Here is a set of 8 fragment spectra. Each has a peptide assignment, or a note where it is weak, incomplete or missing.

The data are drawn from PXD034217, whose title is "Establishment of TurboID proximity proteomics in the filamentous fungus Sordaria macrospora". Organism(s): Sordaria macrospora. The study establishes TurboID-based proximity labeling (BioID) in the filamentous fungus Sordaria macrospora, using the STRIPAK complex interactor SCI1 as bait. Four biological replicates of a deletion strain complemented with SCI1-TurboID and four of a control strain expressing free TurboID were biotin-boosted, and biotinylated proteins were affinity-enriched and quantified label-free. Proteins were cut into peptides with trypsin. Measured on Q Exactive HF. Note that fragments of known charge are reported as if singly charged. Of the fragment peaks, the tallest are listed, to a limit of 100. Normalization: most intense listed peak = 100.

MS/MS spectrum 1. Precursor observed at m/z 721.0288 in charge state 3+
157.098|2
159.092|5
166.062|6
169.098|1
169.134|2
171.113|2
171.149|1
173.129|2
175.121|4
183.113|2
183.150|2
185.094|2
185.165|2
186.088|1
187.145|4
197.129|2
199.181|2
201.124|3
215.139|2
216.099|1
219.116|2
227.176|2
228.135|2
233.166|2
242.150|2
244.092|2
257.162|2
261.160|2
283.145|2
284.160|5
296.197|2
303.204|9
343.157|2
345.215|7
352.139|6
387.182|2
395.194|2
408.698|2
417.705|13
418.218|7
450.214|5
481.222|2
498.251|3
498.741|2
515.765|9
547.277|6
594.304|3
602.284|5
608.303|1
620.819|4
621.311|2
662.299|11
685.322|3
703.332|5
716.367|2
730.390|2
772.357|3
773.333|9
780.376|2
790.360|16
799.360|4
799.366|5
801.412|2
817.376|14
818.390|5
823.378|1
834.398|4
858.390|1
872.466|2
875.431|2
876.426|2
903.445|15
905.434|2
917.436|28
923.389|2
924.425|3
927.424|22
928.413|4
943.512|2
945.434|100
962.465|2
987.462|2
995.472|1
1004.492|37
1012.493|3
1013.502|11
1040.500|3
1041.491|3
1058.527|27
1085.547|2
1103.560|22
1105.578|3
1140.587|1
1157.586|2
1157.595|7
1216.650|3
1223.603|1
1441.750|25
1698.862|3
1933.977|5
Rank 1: [Formyl]-HWLHTNQIVTLQDEDGVK
Estimated confidence: 0.90
Next best: -
Modifications: formylation on the N-terminus; Molecular formula: C95H145N27O31; Error: +2.1 ppm; Observed mass: 2160.065 Da; Residues whose order the peaks leave open: L3-H4, E14-D15, G16-K18
What each peak is: int GV 157.098, immonium W 159.092, b1 166.062, int VT-CO 173.129, int VT-H2O 183.113, int TL-CO 187.145, int TL-H2O 197.129, int VT 201.124, int TL 215.139, int TN 216.099, int QI 242.150, int QD 244.092, y3 303.204, b2 352.139, y5 547.277, b4 602.284, b10-H2O²⁺ 620.819, b10-NH3²⁺ 621.311, y6 662.299, b5-H2O 685.322, b5 703.332, y7-H2O 772.357, y7-NH3 773.333, y7 790.360, b6-H2O 799.366, b6 817.376, y8 903.445, a7 917.436, b7-H2O 927.424, b7-NH3 928.413, b7 945.434, y9-NH3 987.462, y9 1004.492, b8-H2O 1040.500, b8-NH3 1041.491, b8 1058.527, y10-H2O 1085.547, y10 1103.560, b9 1157.586, y11 1216.650

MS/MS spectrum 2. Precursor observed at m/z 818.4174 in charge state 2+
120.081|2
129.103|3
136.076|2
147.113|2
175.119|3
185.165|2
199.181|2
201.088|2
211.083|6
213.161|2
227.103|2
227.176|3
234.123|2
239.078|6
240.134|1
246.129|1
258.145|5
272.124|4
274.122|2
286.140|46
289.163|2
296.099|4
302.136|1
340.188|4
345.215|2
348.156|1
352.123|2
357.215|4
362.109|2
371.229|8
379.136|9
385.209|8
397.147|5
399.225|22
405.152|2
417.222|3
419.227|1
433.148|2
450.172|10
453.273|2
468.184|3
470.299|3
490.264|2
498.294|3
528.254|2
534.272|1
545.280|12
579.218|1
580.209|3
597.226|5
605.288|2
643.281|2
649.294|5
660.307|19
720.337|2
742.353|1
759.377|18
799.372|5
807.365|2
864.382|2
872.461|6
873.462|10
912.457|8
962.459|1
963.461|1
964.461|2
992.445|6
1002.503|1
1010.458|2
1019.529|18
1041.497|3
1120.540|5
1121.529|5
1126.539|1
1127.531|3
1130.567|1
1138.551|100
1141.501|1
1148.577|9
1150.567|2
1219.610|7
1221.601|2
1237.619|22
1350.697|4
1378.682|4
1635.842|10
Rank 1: GDIIVPELH[Carbamidomethyl]DASGQK
Estimated confidence: 0.70
Next best: -
Observed mass: 1634.820 Da
What each peak is: y1-H2O 129.103, y1 147.113, int IV-CO 185.165, int II-CO 199.181, int IV 213.161, int PE 227.103, int II 227.176, a3 258.145, b3 286.140, int PEL 340.188, a4 371.229, b4 399.225, y4 419.227, int H[Carbamidomethyl]DAS 468.184, a5 470.299, y5 490.264, b5 498.294, int PELH[Carbamidomethyl] 534.272, y6 605.288, int PELH[Carbamidomethyl]D 649.294, int PELH[Carbamidomethyl]DA 720.337, y7 799.372, y8 912.457, y9 1041.497, y10-H2O 1120.540, y10-NH3 1121.529, y10 1138.551, y11-H2O 1219.610, y11 1237.619, y12 1350.697, parent 1635.842

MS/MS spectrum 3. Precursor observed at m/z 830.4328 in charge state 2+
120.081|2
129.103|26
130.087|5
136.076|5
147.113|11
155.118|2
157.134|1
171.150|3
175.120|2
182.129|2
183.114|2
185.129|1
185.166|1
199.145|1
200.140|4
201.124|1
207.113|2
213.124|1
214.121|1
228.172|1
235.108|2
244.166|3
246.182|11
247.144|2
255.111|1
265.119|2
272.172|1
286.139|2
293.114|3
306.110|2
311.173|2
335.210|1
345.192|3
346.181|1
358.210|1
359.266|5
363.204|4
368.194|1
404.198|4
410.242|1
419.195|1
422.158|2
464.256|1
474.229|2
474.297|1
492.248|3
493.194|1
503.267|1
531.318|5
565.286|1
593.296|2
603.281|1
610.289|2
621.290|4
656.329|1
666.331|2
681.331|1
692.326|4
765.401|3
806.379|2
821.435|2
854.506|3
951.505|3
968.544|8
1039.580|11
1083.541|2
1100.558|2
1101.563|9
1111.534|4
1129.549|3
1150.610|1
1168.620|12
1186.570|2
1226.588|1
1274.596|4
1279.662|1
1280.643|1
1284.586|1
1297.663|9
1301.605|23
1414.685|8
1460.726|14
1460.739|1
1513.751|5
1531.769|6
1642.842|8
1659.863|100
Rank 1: KAYEEAND[Dehydrated]LLGDIVK
Estimated confidence: 0.85
Next best: -
Modifications: dehydration on D8; Molecular formula: C74H118N18O25; Error: -0.3 ppm; Observed mass: 1658.851 Da; Residues whose order the peaks leave open: D8-L10
What each peak is: y1-H2O 129.103, y1-NH3 130.087, immonium Y 136.076, y1 147.113, b2-H2O 182.129, b2-NH3 183.114, b2 200.140, int AY-CO 207.113, y2-H2O 228.172, int AY 235.108, y2 246.182, int YE-CO 265.119, int LGD 286.139, int YE 293.114, a3 335.210, b3-H2O 345.192, b3-NH3 346.181, y3 359.266, b3 363.204, int YEE 422.158, b4-H2O 474.229, y4 474.297, b4 492.248, int AYEE 493.194, y5 531.318, b10²⁺ 565.286, a5 593.296, b5-H2O 603.281, b5 621.290, b6 692.326, b7 806.379, parent-H2O²⁺ 821.435, y8 854.506, y9-NH3 951.505, y9 968.544, y10 1039.580, a10 1101.563, b10-H2O 1111.534, b10 1129.549, y11-H2O 1150.610, y11 1168.620, b11 1186.570, y12-H2O 1279.662, y12-NH3 1280.643, b12-NH3 1284.586, y12 1297.663, b12 1301.605, b13 1414.685, y13 1460.726, b14 1513.751, y14 1531.769, parent 1659.863

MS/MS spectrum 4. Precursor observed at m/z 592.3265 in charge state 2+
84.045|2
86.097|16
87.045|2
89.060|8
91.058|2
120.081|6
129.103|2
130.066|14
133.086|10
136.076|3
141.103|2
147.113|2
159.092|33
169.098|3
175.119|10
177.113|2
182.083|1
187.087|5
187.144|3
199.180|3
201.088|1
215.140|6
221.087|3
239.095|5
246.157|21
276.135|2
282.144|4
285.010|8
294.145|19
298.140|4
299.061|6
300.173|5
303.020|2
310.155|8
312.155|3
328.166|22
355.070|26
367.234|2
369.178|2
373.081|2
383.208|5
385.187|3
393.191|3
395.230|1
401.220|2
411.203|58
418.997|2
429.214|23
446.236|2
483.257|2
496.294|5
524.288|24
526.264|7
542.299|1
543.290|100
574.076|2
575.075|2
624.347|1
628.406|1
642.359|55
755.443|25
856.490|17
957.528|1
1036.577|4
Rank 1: [Formyl]-LWTLVPAEAR
Estimated confidence: 0.85
Next best: -
Modifications: formylation on the N-terminus; Molecular formula: C55H86N14O15; Error: -1.1 ppm; Observed mass: 1182.638 Da; Residues whose order the peaks leave open: L1-W2, A7-E8
What each peak is: immonium E-H2O 84.045, immonium L/I 86.097, int PA-CO 141.103, immonium W 159.092, int PA 169.098, y1 175.119, int TL-CO 187.144, int AE 201.088, int TL 215.140, y2 246.157, int PAE 298.140, a2 300.173, b2-H2O 310.155, b2 328.166, int PAEA 369.178, a3 401.220, b3-H2O 411.203, b3 429.214, y4 446.236, b4-H2O 524.288, y5-NH3 526.264, b4 542.299, y5 543.290, y6-H2O 624.347, y6 642.359, y7 755.443, y8 856.490

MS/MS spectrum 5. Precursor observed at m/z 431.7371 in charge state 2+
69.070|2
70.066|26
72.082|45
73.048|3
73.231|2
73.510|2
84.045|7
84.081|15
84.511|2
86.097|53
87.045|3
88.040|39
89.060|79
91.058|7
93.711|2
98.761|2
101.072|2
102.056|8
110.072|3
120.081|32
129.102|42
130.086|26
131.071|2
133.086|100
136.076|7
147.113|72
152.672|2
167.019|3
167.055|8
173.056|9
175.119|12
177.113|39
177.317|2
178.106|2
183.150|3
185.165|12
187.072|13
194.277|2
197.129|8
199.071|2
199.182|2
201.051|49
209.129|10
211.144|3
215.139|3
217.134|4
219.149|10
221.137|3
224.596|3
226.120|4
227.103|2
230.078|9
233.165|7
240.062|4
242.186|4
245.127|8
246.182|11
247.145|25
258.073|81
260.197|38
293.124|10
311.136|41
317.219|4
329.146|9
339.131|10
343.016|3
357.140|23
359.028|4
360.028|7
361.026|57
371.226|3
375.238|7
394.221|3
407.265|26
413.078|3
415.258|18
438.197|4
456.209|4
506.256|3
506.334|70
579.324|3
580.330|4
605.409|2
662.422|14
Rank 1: [Formyl]-GDGVVFLK
Estimated confidence: 0.80
Next best: -
Observed mass: 861.460 Da
What each peak is: immonium V 72.082, immonium K-NH3 84.081, immonium L/I 86.097, immonium D 88.040, immonium F 120.081, y1-H2O 129.102, y1-NH3 130.086, y1 147.113, a2 173.056, b2 201.051, int VF-CO 219.149, a3 230.078, b3-H2O 240.062, y2-H2O 242.186, int VF 247.145, b3 258.073, y2 260.197, a4 329.146, b4-H2O 339.131, b4 357.140, y3 407.265, b5-H2O 438.197, b5 456.209, y4 506.334, y6 662.422

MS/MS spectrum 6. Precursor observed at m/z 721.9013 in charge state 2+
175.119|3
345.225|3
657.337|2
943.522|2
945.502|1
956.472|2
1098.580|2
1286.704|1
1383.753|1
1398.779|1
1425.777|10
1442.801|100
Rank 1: RVLETEAAVEGLR
Estimated confidence: 0.90
Next best: -
Modifications: none; Molecular formula: C61H107N19O21; Error: -0.6 ppm; Observed mass: 1441.788 Da; Residues whose order the peaks leave open: V2-E4, T5-E10, G11-L12
What each peak is: y1 175.119, y3 345.225, y9 945.502, b10 1098.580, y12 1286.704, parent 1442.801

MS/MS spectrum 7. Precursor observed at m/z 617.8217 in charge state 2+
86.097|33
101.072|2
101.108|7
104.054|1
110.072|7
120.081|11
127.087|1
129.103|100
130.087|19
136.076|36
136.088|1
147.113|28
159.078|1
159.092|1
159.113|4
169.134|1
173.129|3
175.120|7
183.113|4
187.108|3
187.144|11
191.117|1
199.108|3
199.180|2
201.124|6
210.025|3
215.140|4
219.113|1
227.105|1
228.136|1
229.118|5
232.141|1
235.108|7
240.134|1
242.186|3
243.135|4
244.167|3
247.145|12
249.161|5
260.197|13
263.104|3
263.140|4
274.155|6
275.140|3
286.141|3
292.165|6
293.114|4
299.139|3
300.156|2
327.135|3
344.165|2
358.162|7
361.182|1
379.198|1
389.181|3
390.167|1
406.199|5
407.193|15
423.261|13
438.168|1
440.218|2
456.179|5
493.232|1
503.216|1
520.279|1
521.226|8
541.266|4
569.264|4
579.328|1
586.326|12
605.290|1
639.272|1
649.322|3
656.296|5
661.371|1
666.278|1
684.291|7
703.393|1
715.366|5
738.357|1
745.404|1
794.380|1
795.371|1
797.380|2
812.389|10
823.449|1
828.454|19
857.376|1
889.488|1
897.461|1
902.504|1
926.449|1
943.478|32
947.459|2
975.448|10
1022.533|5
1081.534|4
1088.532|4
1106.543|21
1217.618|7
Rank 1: KYN[Deamidated]LEYYLK
Estimated confidence: 0.99
Next best: -
Modifications: deamidation on N3; Molecular formula: C60H87N11O17; Error: +0.6 ppm; Observed mass: 1233.629 Da; Residues whose order the peaks leave open: none
What each peak is: immonium L/I 86.097, a1 101.108, y1-H2O 129.103, y1-NH3 130.087, immonium Y 136.076, y1 147.113, int N[Deamidated]L-CO 201.124, int LE-CO 215.140, int N[Deamidated]L 229.118, y2-H2O 242.186, int LE 243.135, y2 260.197, b2-H2O 274.155, b2-NH3 275.140, b2 292.165, int EY 293.114, int YY-CO 299.139, int YY 327.135, int N[Deamidated]LE 358.162, a3 379.198, b3-H2O 389.181, b3-NH3 390.167, int LEY 406.199, b3 407.193, y3 423.261, int EYY-H2O 438.168, int YYL 440.218, int EYY 456.179, b4 520.279, int YN[Deamidated]LE 521.226, int LEYY 569.264, y4 586.326, b5 649.322, y5 715.366, b6-H2O 794.380, b6 812.389, y6 828.454, y7-NH3 926.449, y7 943.478, a7 947.459, b7 975.448, b8 1088.532, y8 1106.543

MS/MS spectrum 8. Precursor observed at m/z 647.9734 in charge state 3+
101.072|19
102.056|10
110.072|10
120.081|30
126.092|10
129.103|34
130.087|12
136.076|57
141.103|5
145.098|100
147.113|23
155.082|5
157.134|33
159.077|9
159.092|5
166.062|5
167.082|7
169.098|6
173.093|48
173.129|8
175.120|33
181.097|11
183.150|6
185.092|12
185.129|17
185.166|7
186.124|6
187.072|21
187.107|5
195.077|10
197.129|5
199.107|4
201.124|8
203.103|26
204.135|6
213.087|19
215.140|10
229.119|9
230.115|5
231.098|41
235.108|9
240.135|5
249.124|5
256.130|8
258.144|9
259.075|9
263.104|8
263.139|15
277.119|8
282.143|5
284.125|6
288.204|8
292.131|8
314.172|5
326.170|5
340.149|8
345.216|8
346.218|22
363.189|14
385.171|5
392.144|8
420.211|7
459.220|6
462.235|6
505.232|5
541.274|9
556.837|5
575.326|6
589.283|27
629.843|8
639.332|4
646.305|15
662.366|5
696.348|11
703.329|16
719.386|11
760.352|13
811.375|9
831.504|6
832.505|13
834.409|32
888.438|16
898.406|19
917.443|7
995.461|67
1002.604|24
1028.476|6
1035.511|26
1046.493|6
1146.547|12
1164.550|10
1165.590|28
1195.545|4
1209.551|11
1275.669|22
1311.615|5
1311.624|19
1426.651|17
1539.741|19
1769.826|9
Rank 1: TATEIDFEFK[Carbamidomethyl]NPESEK
Estimated confidence: 0.60
Next best: TATEIDFEFKNPE[Carbamidomethyl]SEK (0.10)
The site of the modification is ambiguous.
Observed mass: 1940.898 Da
What each peak is, taking the likeliest candidate: immonium E 102.056, immonium F 120.081, y1-H2O 129.103, y1-NH3 130.087, a2 145.098, y1 147.113, b2-H2O 155.082, b2 173.093, b3-H2O 256.130, y2-H2O 258.144, y3 363.189, b4-H2O 385.171, int DFE 392.144, int EFK[Carbamidomethyl] 462.235, int EIDF 505.232, y5 589.283, y6 703.329, b7-H2O 760.352, y7 888.438, b15²⁺ 898.406, y8 1035.511, y9-H2O 1146.547, y9 1164.550, y10 1311.624, y11 1426.651, y12 1539.741, y14 1769.826